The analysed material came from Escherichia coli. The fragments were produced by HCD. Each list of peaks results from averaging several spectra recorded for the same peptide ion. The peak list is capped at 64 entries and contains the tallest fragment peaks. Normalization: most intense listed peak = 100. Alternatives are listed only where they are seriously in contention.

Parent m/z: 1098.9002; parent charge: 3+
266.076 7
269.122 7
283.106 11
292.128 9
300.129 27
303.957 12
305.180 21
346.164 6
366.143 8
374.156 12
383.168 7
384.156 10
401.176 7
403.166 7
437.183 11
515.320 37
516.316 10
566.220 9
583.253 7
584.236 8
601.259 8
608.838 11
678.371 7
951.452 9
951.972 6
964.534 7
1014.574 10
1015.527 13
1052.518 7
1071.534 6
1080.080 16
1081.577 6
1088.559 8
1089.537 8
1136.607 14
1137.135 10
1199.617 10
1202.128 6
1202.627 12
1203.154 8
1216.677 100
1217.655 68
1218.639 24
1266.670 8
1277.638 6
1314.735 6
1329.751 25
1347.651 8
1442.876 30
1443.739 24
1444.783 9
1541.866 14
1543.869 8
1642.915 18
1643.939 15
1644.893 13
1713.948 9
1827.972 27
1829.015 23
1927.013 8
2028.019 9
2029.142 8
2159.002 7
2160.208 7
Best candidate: NGQTAEYQMIMTVNATVLIPGRDIYPISAK
Posterior probability: 99%
Chemical formula: C145H236N38O45S2; Share of listed intensity explained: 55%; Cleavages seen: 17 of 29; Source protein: LPS-assembly lipoprotein LptE (lptE, P0ADC1); Protein positions: 92-121; Protein's organism: Escherichia coli
Fragment matches: 305.18 is y3+ +SAK; 515.32 is y5+ +PI; 678.37 is y6+ +Y; 1216.68 is y11+; 608.84 is y11++; 1329.75 is y12+ +I; 1442.88 is y13+ +L; 1541.87 is y14+ +V; 1642.92 is y15+ +T; 1713.95 is y16+ +A; 1827.97 is y17+ +N; 1014.57 is y19++ +TV; 1080.08 is y20++ +M; 1136.61 is y21++ +I; 1202.13 is y22++ +M; 300.13 is b3+ +NGQ; 401.18 is b4+ +T; 601.26 is b6+ +AE; 1199.62 is y11-NH3+; 283.11 is b3-NH3+; 383.17 is b4-H2O+; 384.16 is b4-NH3+; 583.25 is b6-H2O+; 584.24 is b6-NH3+; 2159.00 is b20-NH3+; 292.13 is internal-YQ; 516.32 is y5+ iso1; 1202.63 is y22++ iso1; 1643.94 is y15+ iso1